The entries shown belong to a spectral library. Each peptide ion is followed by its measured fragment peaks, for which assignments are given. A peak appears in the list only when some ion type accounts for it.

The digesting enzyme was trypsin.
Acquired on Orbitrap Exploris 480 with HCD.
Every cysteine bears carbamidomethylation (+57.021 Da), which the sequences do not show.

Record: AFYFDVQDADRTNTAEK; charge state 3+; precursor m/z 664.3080
101.071 3 imm. Q
102.055 2 imm. E
120.081 90 imm. F
129.102 10 y1-H2O
130.086 6 y1-NH3
136.075 83 imm. Y
147.112 15 y1
187.108 3 internal-DV-CO
191.117 100 a2
215.102 1 internal-DV
219.112 44 b2
228.134 5 internal-VQ
258.144 6 y2-H2O
263.101 4 internal-FD
276.157 8 y2
283.143 29 internal-FY-CO
311.137 10 internal-FY
343.160 1 internal-DVQ
347.192 4 y3
382.175 10 b3
426.164 13 internal-YFD
448.235 4 y4
503.249 4 y9^2+
560.763 3 y10^2+
562.285 1 y5
616.276 3 y11-NH3^2+
624.791 9 y11^2+
674.327 24 y12^2+
722.838 2 y13-H2O^2+
723.327 4 y13-NH3^2+
731.841 50 y13^2+
796.375 2 y14-H2O^2+
796.868 3 y14-NH3^2+
805.375 69 y14^2+
819.432 6 y7
877.904 3 y15-H2O^2+
878.403 4 y15-H2O^2+ isotope
886.907 71 y15^2+
934.453 2 y8
960.440 3 y16^2+
1005.496 7 y9
1103.490 2 y10-NH3
1120.515 7 y10
1231.549 3 y11-NH3
1248.578 7 y11
1462.672 3 y13
Probability correct: 99%

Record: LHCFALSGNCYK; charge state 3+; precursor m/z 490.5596
110.071 52 imm. H
120.081 100 imm. F
129.102 57 y1-H2O
130.086 23 y1-NH3
136.076 30 imm. Y
147.113 45 y1
251.150 33 b2
411.178 13 b3
470.208 11 y3
558.247 28 b4
584.253 15 y4
629.286 60 b5
641.271 40 y5
728.302 98 y6
742.368 13 b6
841.386 15 y7
Probability correct: 99%

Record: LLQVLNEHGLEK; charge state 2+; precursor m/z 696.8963
101.071 79 imm. Q
102.056 11 imm. E
110.072 17 imm. H
129.102 34 y1-H2O
130.087 12 y1-NH3
143.119 5 internal-GL-CO
147.113 41 y1
171.113 5 internal-GL
199.180 90 a2
200.139 27 internal-QV-CO
215.140 6 internal-LE-CO
227.175 38 b2
228.133 22 internal-QV
242.150 22 internal-LQ
243.133 8 internal-LE
258.146 10 y2-H2O
276.155 10 y2
341.221 12 internal-LQV
355.233 66 b3
446.261 24 y4
454.301 28 b4
574.811 19 y10-H2O^2+
575.303 42 y10-NH3^2+
583.324 22 y5
583.819 17 y10^2+
640.357 12 y11^2+
712.369 8 y6
826.412 49 y7
922.476 6 y8-NH3
939.487 100 y8
1020.544 8 y9-H2O
1021.531 10 y9-NH3
1038.558 79 y9
1148.610 10 y10-H2O
1149.584 28 y10-NH3
1166.619 49 y10
Probability correct: 99%